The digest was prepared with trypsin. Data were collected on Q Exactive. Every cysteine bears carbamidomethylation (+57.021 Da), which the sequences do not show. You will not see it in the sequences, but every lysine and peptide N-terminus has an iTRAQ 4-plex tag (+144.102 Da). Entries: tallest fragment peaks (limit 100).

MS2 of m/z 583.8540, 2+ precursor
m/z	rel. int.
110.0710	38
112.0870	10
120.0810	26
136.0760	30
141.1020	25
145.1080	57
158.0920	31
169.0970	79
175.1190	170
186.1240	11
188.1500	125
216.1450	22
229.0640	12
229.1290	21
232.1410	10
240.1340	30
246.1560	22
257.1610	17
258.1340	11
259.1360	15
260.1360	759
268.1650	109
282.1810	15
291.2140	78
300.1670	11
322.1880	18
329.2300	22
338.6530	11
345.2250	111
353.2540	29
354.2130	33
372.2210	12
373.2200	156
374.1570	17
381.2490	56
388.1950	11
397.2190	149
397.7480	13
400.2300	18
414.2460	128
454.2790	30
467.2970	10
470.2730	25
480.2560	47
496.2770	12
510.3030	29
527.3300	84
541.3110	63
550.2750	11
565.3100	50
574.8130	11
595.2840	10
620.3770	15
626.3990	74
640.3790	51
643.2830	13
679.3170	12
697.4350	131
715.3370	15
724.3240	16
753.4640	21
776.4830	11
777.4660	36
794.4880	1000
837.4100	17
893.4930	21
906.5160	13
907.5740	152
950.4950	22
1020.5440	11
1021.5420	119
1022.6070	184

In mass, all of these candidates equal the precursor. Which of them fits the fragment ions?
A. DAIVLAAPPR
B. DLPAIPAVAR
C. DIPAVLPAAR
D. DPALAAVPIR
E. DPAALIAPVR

It's C: DIPAVLPAAR.

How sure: almost certain, 99%
What each peak is: 112.09 -> imm. R-NH3 | 141.10 -> internal PA-CO | 145.11 -> whole tag | 158.09 -> y1-NH3 | 169.10 -> internal PA | 175.12 -> y1 | 229.13 -> y2-NH3 | 232.14 -> a1 | 240.13 -> internal PAA | 246.16 -> y2 | 260.14 -> b1 | 268.17 -> internal PAV | 282.18 -> internal IPA | 300.17 -> y3-NH3 | 345.23 -> a2 | 373.22 -> b2 | 381.25 -> internal IPAV | 397.22 -> y4-NH3 | 397.75 -> y8^2+ | 414.25 -> y4 | 470.27 -> b3 | 510.30 -> y5-NH3 | 527.33 -> y5 | 541.31 -> b4 | 626.40 -> y6 | 640.38 -> b5 | 697.44 -> y7 | 753.46 -> b6 | 777.47 -> y8-NH3 | 794.49 -> y8 | 907.57 -> y9